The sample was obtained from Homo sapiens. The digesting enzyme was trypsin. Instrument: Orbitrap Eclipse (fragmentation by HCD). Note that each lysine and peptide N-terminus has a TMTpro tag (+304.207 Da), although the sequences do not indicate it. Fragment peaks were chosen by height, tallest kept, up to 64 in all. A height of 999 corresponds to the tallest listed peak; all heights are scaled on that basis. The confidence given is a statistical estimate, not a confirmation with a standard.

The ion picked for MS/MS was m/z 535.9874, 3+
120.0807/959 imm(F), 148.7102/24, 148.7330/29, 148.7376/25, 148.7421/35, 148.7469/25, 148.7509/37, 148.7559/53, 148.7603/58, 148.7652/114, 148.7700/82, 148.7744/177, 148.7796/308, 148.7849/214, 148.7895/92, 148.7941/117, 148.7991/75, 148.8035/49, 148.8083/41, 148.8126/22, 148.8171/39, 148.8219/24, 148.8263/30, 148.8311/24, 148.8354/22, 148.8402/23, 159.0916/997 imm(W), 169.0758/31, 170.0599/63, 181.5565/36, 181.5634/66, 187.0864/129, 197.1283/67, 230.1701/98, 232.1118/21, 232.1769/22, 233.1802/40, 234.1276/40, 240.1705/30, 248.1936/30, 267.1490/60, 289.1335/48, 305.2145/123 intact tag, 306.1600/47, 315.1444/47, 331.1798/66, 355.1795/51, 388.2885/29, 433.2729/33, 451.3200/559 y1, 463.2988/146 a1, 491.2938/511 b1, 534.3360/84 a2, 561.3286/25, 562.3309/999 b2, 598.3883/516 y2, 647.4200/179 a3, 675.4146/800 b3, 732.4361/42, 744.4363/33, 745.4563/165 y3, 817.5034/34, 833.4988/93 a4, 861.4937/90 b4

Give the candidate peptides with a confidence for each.
  WALWFFK	high, 99%

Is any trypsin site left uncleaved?
Missed cleavages: none.

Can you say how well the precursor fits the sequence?
The m/z calculates to 535.9861, so the error is +2.4 ppm.